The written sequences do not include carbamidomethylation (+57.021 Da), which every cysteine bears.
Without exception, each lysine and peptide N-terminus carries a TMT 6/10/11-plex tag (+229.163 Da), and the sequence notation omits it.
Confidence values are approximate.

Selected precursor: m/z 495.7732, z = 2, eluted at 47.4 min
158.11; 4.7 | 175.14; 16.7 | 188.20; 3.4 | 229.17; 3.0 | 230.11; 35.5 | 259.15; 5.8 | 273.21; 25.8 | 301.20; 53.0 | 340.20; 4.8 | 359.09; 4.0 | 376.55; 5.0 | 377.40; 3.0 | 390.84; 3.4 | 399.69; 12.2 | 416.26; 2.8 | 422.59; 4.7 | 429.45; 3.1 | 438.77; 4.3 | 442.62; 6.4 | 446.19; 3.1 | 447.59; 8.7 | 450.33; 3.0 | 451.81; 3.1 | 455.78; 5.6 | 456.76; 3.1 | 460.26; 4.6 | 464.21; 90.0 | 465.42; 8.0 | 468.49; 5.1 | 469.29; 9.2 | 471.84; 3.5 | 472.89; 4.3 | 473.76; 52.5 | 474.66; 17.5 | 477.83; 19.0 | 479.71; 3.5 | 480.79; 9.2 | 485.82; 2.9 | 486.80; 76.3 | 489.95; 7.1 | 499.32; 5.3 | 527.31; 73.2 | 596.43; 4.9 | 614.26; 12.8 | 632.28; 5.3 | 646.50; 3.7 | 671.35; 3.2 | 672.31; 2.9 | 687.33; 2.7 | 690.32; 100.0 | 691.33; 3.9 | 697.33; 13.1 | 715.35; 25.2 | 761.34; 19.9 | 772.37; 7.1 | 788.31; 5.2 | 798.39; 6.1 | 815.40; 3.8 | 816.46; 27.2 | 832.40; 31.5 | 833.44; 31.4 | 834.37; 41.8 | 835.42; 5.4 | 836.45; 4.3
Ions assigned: 175.14 y1 +R, 464.21 y4 +STT, 690.32 y6 +PE, 301.20 b1 +A, 527.31 b3 +PE, 614.26 b4 +S, 715.35 b5 +T, 816.46 b6 +T, 158.11 y1-NH3, 259.15 y2-NH3, 446.19 y4-H2O, 697.33 b5-H2O, 798.39 b6-H2O, 273.21 a1, 499.32 a3, 687.33 a5, 486.80 precursor-H2O²⁺, 691.33 y6 13C
Putative peptide: APESTTR 0.99
Mods: only the fixed ones; Formula: C38[13C]4H72N11[15N]O15; Mass error: -2.6 ppm; Intensity explained: 56%; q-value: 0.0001; Species: Rattus norvegicus; Order taken from the database: P2-E3

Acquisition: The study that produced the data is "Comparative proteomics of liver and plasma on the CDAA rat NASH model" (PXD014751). The sample originates from Rattus norvegicus. Sample details: strain: Han Wistar (RjHan:WI); time: 12 weeks on diet; diet: CDAA and CSAA animals mixed in one TMT plex. Digestion enzyme: trypsin. Run on Orbitrap Fusion Lumos, fragmented with CID. Fragment m/z values are accurate only to about 0.5.